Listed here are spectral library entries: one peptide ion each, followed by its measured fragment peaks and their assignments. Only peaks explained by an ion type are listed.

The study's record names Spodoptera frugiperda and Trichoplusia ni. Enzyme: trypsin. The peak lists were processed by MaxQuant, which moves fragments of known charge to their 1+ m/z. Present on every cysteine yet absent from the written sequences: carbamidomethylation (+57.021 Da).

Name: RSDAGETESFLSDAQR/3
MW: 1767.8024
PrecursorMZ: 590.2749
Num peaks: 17
120.08 22 immonium F
175.12 8 y(1)
374.21 17 y(3)
487.23 7 b(5)
489.25 7 y(4)
576.27 100 y(5)
616.27 33 b(6)
689.36 64 y(6)
699.31 11 b(7)-H2O
717.32 9 b(7)
836.42 9 y(7)
846.36 25 b(8)
905.45 6 y(8)-H2O
915.38 41 b(9)-H2O
923.46 9 y(8)
933.39 25 b(9)
1080.45 27 b(10)
Reliability: very strong

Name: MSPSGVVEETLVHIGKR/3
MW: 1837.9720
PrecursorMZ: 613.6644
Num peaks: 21
175.12 5 y(1)
185.09 9 internal SP
187.14 31 internal TL-CO
191.09 28 a(2)
215.14 31 internal TL
219.08 8 b(2)
242.11 9 internal PSG
305.70 16 y(5)++
341.18 20 internal PSGV
360.24 9 y(3)
473.32 6 y(4)
610.38 43 y(5)
709.46 12 y(6)
810.95 51 y(15)++
923.57 21 y(8)
1052.62 12 y(9)
1181.67 24 y(10)
1280.74 66 y(11)
1436.82 41 y(13)
1523.85 100 y(14)
1707.94 17 y(16)
Reliability: very strong

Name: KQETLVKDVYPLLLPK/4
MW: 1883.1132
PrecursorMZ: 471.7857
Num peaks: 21
129.10 23 y(1)-H2O
130.09 3 y(1)-NH3
136.08 46 immonium Y
147.11 16 y(1)
183.15 7 internal PL-CO
211.14 13 internal PL
226.15 13 y(2)-H2O
227.18 5 internal LL
244.17 100 y(2)
324.23 13 internal PLL
340.74 5 y(6)++
357.25 21 y(3)
463.26 4 b(8)-NH3++
506.26 13 internal KDVY
583.42 6 y(5)
680.47 18 y(6)
699.41 32 b(6)
942.53 5 b(8)
1041.59 32 b(9)
1176.67 23 a(10)
1204.66 34 b(10)
Reliability: very strong